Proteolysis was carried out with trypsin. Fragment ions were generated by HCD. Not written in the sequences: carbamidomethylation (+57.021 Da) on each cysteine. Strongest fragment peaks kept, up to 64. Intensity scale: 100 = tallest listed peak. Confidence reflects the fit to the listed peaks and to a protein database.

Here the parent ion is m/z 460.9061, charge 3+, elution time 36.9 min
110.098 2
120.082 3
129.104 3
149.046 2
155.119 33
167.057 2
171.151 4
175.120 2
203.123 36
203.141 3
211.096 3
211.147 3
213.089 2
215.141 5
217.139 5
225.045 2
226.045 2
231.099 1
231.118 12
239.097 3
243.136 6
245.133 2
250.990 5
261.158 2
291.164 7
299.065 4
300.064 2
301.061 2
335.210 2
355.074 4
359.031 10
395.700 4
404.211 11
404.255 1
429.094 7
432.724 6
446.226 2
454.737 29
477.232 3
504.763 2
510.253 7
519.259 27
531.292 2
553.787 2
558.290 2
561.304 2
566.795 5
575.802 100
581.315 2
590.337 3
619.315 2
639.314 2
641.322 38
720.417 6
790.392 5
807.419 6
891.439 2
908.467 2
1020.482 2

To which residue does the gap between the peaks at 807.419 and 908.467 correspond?
Peak-to-peak difference 101.048; matches threonine (T), residue mass 101.048.

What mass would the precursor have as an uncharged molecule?
1379.696 Da, calculated as (m/z − 1.00728) × 3.

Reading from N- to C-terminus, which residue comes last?
Arginine (R)

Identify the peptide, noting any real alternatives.
#1 VMLETPEYRSR - high

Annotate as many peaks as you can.
175.120: y1, 203.123: a2, 213.089: internal ET-H2O, 215.141: internal LE-CO, 217.139: internal ML-CO, 231.099: internal ET, 231.118: b2, 243.136: internal LE, 245.133: internal ML, 291.164: y4++, 395.700: y6-NH3++, 404.211: y6++, 446.226: y7-NH3++, 454.737: y7++, 510.253: y8-H2O++, 519.259: y8++, 566.795: y9-H2O++, 575.802: y9++, 581.315: y4, 641.322: y10++, 790.392: y6-NH3, 807.419: y6, 891.439: y7-NH3, 908.467: y7, 1020.482: y8-NH3

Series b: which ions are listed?
b2.

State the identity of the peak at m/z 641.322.
The identity of the m/z 641.322 peak is y10++: the last 10 residues (MLETPEYRSR), charge 2+.